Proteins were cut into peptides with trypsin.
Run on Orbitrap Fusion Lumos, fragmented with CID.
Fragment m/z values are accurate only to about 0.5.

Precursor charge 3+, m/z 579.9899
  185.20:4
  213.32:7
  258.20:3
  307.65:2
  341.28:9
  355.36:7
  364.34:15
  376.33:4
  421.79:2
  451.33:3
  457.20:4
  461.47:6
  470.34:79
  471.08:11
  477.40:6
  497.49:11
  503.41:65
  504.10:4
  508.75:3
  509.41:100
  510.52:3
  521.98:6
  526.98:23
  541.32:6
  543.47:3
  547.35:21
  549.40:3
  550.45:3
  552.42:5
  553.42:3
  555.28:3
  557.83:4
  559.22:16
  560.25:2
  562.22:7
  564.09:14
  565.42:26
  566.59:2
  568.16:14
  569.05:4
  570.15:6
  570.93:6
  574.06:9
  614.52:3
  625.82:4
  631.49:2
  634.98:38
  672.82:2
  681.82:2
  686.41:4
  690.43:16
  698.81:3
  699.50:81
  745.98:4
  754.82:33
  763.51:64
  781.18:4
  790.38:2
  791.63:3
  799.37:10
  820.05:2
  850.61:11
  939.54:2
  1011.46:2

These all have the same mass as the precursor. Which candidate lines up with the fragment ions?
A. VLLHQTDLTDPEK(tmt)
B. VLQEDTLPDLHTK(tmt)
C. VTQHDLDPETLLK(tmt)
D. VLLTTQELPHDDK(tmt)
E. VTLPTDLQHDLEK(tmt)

The answer is B, VLQEDTLPDLHTK(tmt). b and y ions matched to peaks: 7 for A, 20 for B, 4 for C, 8 for D and 4 for E.

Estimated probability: 99%
Annotation: 185.20: a2+, 213.32: b2+, 341.28: b3+, 364.34: y4++, 376.33: y1+, 470.34: b4+ or y6++, 477.40: y2+, 497.49: b9-H2O++, 509.41: y11+++, 526.98: y7++, 547.35: y12+++, 574.06: parent-H2O+++, 614.52: y3+, 634.98: y9++, 686.41: b6+, 690.43: y10-H2O++, 699.50: y10++, 763.51: y11++, 799.37: b7+, 939.54: y6+, 1011.46: b9+